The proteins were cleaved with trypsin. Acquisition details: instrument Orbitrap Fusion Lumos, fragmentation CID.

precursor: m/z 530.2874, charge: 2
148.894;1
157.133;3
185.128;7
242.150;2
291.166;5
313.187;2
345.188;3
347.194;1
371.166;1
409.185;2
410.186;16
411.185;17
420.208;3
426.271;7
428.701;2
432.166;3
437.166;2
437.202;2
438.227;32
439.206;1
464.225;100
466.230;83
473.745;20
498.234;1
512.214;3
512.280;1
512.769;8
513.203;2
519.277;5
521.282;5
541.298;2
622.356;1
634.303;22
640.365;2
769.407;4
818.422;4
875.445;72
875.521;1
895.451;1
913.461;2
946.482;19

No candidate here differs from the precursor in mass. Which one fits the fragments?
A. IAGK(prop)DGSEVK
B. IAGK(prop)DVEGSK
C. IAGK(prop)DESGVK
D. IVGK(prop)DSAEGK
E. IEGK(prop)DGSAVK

Choose B, IAGK(prop)DVEGSK. The b and y ions that match come to 12 for A, 16 for B, 12 for C, 3 for D and 3 for E.

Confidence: fairly confident, 90%
Peak labels: 291.166 (y3); 420.208 (y4); 519.277 (y5); 634.303 (y6); 818.422 (y7); 875.445 (y8); 438.227 (y8^2); 946.482 (y9); 473.745 (y9^2); 185.128 (b2); 242.150 (b3); 426.271 (b4); 541.298 (b5); 640.365 (b6); 769.407 (b7); 913.461 (b9); 622.356 (b6-H2O); 895.451 (b9-H2O); 157.133 (a2); 521.282 (precursor-H2O^2); 313.187 (internal AGK(prop))